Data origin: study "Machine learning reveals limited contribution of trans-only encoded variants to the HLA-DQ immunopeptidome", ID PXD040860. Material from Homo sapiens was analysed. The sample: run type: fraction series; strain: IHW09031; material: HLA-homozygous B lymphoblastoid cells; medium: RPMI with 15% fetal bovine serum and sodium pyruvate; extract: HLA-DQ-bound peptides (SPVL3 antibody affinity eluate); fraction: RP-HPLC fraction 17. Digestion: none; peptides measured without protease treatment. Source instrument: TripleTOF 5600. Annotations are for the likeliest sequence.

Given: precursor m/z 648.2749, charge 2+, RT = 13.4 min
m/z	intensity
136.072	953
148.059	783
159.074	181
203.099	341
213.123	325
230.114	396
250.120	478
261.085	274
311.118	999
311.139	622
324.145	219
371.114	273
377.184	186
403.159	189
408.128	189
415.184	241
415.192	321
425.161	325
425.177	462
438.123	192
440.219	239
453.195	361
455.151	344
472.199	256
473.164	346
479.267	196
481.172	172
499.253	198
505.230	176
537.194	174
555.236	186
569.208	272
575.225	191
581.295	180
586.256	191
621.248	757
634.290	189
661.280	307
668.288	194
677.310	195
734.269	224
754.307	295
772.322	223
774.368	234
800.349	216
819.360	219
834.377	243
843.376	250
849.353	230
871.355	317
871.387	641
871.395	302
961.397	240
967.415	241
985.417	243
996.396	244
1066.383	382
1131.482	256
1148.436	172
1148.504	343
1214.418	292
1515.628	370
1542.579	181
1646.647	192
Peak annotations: y1 (148.059), y2 (311.118), y3 (425.161), y9 (996.396), b4 (415.184), b5 (472.199), b8 (772.322), b9 (871.387), b10 (985.417), b11 (1148.504), y3-NH3 (408.128), y5-H2O (634.290), b6-H2O (569.208), b8-H2O (754.307), b10-H2O (967.415), b11-NH3 (1131.482), a2 (159.074), a9 (843.376), internal-VNY (377.184)
Interpretation: ADIDGDGQVNYE (confidence 0.99)
Elemental formula: C53H78N14O24
Calculated monoisotopic mass: 1294.5313 Da
Precursor error: +3.0 ppm
Intensity explained: 32%
From protein: Calmodulin-1 (CALM1, P0DP23)
Organism: Homo sapiens
Neutral mass: 1294.535 Da
Order not fixed by the main ion series: A1-I3, D6-Q8